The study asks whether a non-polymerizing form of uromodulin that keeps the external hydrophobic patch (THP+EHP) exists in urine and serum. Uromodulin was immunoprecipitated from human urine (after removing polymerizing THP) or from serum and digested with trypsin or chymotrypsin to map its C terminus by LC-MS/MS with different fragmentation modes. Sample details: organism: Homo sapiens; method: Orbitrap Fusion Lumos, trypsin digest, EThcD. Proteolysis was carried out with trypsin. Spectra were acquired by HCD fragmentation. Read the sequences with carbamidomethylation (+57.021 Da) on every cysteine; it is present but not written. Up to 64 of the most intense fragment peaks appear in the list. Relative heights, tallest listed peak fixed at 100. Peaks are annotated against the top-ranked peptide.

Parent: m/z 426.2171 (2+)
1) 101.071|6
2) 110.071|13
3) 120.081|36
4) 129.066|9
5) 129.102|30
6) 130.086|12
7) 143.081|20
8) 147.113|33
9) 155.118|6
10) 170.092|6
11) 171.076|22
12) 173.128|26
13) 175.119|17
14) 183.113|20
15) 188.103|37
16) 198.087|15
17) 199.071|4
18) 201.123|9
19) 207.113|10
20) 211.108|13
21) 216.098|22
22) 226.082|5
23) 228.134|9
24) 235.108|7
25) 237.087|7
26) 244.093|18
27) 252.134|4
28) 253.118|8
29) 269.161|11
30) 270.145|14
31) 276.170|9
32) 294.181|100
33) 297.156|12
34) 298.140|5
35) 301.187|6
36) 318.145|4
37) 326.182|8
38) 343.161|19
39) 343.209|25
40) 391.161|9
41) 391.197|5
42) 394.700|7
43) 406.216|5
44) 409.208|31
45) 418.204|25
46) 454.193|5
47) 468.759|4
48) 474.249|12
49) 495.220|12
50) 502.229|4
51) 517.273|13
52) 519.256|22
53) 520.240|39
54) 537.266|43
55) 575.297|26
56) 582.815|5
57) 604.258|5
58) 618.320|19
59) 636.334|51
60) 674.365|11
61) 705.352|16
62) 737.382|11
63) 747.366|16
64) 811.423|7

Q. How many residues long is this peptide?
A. 7 residues.

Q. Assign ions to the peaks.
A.
m/z 147.113: y1 +K
m/z 294.181: y2 +F
m/z 409.208: y3 +D
m/z 537.266: y4 +Q
m/z 636.334: y5 +V
m/z 737.382: y6 +T
m/z 216.098: b2 +NT
m/z 129.102: y1-H2O
m/z 130.086: y1-NH3
m/z 276.170: y2-H2O
m/z 391.197: y3-H2O
m/z 519.256: y4-H2O
m/z 520.240: y4-NH3
m/z 618.320: y5-H2O
m/z 198.087: b2-H2O
m/z 199.071: b2-NH3
m/z 297.156: b3-H2O
m/z 298.140: b3-NH3
m/z 188.103: a2
m/z 173.128: int. TV-CO
m/z 183.113: int. TV-H2O
m/z 201.123: int. TV
m/z 228.134: int. VQ
m/z 244.093: int. QD
m/z 343.161: int. VQD
m/z 391.161: int. QDF
m/z 101.071: Q immonium
m/z 120.081: F immonium

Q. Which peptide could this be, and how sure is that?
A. NTVQDFK (secure)